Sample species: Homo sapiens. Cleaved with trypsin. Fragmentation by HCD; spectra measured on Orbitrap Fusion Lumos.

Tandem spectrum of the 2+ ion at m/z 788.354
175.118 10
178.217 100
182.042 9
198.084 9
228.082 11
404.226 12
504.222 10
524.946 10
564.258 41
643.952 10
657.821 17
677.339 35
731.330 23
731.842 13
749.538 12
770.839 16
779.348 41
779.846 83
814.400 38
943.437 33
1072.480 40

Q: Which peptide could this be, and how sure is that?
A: C[Carbamidomethyl]TK[GG]EEHLC[Carbamidomethyl]TQR
Assignment confidence: 99%

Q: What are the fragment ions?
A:
precursor-NH3 2+	779.85
precursor-H2O 2+	779.35
y4	564.26
y8	1072.48
y6	814.40
y5	677.34
y7	943.44
y9 2+	657.82
y3	404.23
y1	175.12
b3	504.22

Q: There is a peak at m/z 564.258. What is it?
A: The identity of the m/z 564.258 peak is y4: the last 4 residues (CTQR), charge 1+.

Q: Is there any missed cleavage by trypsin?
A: No missed cleavages.

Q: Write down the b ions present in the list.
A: b3.

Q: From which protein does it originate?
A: Isoform 2 of Tropomyosin alpha-3 chain (TPM3, P06753-2), residues 226 to 236.